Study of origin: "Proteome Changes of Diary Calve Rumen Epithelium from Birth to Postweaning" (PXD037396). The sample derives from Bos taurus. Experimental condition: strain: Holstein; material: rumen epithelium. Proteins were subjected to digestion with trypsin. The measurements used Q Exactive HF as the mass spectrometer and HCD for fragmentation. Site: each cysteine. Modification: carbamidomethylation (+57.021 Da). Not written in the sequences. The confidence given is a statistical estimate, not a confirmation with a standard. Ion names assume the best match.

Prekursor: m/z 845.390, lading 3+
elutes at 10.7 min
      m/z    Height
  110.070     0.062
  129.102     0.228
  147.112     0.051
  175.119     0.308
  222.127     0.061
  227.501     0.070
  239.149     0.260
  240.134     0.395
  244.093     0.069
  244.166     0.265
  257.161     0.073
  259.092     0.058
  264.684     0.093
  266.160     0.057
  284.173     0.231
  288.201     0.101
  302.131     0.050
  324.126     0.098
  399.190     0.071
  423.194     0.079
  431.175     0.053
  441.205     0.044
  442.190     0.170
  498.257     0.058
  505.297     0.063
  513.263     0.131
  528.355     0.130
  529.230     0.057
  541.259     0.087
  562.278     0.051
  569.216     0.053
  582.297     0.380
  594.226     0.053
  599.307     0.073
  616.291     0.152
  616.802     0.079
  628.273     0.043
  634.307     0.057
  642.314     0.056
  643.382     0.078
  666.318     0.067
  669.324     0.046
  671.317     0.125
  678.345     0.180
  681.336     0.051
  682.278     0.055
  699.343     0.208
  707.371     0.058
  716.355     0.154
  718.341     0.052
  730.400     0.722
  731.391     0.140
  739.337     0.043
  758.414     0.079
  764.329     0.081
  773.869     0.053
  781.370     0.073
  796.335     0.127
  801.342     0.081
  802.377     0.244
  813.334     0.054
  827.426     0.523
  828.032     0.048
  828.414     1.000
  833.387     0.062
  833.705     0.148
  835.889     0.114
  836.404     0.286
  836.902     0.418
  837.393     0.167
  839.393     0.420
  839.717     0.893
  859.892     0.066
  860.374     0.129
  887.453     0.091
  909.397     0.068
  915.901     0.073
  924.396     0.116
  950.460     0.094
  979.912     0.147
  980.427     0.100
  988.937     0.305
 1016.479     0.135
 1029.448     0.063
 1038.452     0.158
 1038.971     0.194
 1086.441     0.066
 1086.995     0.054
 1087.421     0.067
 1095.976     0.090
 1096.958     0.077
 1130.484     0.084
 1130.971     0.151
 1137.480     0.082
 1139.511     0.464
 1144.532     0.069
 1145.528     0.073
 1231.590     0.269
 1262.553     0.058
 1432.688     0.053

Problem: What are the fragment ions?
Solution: y1-H2O (129.102) | y1 (147.112) | b2-H2O (239.149) | b2-NH3 (240.134) | y2 (244.166) | b2 (257.161) | y4^2 (264.684) | int(SDVE) (431.175) | b4-H2O (441.205) | b4-NH3 (442.190) | y4 (528.355) | b5-NH3 (541.259) | y10^2 (616.291) | y5 (643.382) | b6-H2O (669.324) | y12^2 (716.355) | y6 (758.414) | y13^2 (773.869) | y14^2 (802.377) | precursor-H2O^3 (839.393) | precursor-NH3^3 (839.717) | y15^2 (859.892) | y7 (887.453) | y16-NH3^2 (915.901) | y17-NH3^2 (980.427) | y17^2 (988.937) | y18-H2O^2 (1029.448) | y18^2 (1038.452) | y19-H2O^2 (1086.995) | y19^2 (1095.976) | y20-H2O^2 (1130.484) | y20-NH3^2 (1130.971) | b20-NH3^2 (1137.480) | y20^2 (1139.511) | y10 (1231.590)

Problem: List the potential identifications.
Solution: QKSDVEEDGDTVSQEEDDRKPK (very high, 99%)

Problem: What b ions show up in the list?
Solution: b2.

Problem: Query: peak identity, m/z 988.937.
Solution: The signal at m/z 988.937 corresponds to y17^2, namely the last 17 residues (EEDGDTVSQEEDDRKPK), charge 2+.

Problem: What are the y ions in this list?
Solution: y1, y2, y4, y5, y6, y7, y10, y12, y13, y14, y15, y17, y18, y19 and y20.

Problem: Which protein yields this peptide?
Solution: Calnexin (CANX, A7Z066), residues 553 to 574.